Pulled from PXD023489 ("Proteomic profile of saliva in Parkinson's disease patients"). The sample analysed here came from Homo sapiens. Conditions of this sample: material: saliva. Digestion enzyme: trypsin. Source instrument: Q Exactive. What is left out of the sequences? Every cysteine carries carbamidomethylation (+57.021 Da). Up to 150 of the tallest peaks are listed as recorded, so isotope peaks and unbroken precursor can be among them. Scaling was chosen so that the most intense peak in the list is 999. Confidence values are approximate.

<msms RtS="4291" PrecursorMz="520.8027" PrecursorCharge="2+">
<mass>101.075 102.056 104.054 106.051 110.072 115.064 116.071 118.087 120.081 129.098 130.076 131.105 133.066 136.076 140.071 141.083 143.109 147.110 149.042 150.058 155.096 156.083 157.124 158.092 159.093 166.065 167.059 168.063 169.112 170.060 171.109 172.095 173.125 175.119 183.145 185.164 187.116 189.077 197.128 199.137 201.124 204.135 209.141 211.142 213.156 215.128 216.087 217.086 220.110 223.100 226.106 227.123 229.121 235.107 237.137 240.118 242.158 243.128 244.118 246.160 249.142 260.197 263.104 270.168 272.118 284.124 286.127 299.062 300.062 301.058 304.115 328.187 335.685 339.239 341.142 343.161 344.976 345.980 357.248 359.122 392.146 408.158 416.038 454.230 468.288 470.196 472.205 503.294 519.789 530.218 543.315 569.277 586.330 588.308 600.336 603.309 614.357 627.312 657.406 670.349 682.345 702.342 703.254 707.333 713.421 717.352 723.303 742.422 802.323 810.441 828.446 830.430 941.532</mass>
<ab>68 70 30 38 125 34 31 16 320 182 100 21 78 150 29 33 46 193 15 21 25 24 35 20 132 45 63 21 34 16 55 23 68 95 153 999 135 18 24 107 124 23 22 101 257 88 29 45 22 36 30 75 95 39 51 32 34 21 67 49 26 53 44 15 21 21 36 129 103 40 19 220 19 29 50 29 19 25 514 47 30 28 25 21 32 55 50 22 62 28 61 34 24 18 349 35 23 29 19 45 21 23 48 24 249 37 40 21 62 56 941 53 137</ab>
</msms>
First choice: VIDLGGEPIK [0.99]
Modifications: none; Chemical formula: C47H81N11O15; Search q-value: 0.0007; Specificity: one end was not made by the enzyme
Interpreted peaks: y1 147.110, y2 260.197, y3 357.248, y5 543.315, y6 600.336, y7 713.421, y8 828.446, y9 941.532, b3 328.187, y3-H2O 339.239, y8-H2O 810.441, a2 185.164, internal ID-CO 201.124, internal ID 229.121, internal GEP 284.124, internal DLGG 343.161, E immonium 102.056